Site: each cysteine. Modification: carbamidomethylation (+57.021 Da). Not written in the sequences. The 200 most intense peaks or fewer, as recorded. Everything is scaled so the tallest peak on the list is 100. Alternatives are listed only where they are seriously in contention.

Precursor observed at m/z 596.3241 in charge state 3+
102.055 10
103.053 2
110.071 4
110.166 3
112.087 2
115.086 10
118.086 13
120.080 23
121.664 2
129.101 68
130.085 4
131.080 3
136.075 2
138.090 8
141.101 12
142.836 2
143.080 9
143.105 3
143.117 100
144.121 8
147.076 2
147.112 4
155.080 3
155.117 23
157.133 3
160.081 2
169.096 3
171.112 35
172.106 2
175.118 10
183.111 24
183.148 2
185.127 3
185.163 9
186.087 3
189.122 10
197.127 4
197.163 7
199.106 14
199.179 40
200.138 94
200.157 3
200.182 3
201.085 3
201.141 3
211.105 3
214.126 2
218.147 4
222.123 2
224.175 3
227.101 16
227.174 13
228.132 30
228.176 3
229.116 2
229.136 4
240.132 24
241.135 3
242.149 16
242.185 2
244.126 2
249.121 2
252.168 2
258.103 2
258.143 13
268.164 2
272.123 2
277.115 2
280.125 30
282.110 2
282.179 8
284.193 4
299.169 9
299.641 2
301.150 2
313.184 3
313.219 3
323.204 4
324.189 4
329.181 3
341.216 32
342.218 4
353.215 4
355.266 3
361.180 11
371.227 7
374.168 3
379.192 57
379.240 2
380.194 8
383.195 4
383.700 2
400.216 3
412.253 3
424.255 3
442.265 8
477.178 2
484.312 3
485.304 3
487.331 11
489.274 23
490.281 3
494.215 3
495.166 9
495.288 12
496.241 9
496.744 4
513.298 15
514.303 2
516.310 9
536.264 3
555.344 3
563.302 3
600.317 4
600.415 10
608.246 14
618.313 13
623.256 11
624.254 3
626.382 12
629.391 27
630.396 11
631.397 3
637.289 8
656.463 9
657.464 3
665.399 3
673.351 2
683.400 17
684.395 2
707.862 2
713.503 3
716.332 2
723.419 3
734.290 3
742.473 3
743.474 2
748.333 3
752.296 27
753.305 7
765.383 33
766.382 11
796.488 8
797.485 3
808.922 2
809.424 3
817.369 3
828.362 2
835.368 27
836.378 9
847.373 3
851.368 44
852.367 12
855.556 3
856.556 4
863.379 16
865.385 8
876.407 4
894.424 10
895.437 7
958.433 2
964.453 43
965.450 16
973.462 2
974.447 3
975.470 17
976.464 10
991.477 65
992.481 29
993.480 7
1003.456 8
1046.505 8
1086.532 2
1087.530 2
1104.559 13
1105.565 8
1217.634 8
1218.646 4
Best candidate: GLAAEKLLPEFEGREK (0.99)
Modified residues: none
Calculated monoisotopic mass: 1785.9625 Da
Mass error: -6.7 ppm
Share of listed intensity explained: 35%
Bond coverage: 11 of 15
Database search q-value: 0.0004
From protein: Polyribonucleotide nucleotidyltransferase (pnp, Q8CJQ6)
Position in protein: 300-315
Species: Streptomyces coelicolor
Fragment annotation: E immonium = 102.055 | R-NH3 immonium = 112.087 | F immonium = 120.080 | y1-H2O = 129.101 | y1-NH3 = 130.085 | a2 = 143.117 | a2 isotope = 144.121 | y1 = 147.112 | b2 = 171.112 | b3 = 242.149 | y2-H2O = 258.143 | int AAE = 272.123 | y5-NH3++ = 301.150 | b4 = 313.184 | int AEK = 329.181 | int EKL-H2O = 353.215 | int KLL = 355.266 | int EKL = 371.227 | int PEF = 374.168 | y6++ = 383.195 | y6++ isotope = 383.700 | int AAEK = 400.216 | int AEKL = 442.265 | int EKLL = 484.312 | y4 = 489.274 | y4 isotope = 490.281 | y8++ = 496.241 | y8++ isotope = 496.744 | y10-H2O++ = 600.317 | y5 = 618.313 | b7-H2O = 665.399 | b7 = 683.400 | int PEFEGR = 716.332 | y6 = 765.383 | y6 isotope = 766.382 | b8 = 796.488 | b8 isotope = 797.485 | y14++ = 808.922 | y14++ isotope = 809.424 | y7-H2O = 876.407 | y7 = 894.424 | y8-H2O = 973.462 | y8-NH3 = 974.447 | y8 = 991.477 | y8 isotope = 992.481 | y8 2nd isotope = 993.480 | y9-NH3 = 1087.530 | y9 = 1104.559 | y9 isotope = 1105.565 | y10 = 1217.634 | y10 isotope = 1218.646

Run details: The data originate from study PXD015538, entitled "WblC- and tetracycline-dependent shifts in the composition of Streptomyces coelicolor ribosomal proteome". In terms of species, the sample is from Streptomyces coelicolor A3(2). Sample conditions: strain: A3(2); material: 70S ribosome fraction; genotype: wblC deletion mutant; treatment: tetracycline; dose: 0.25 µg/ml; time: 2 h. Digestion enzyme: trypsin. MS2 spectra: HCD, acquired on Q Exactive.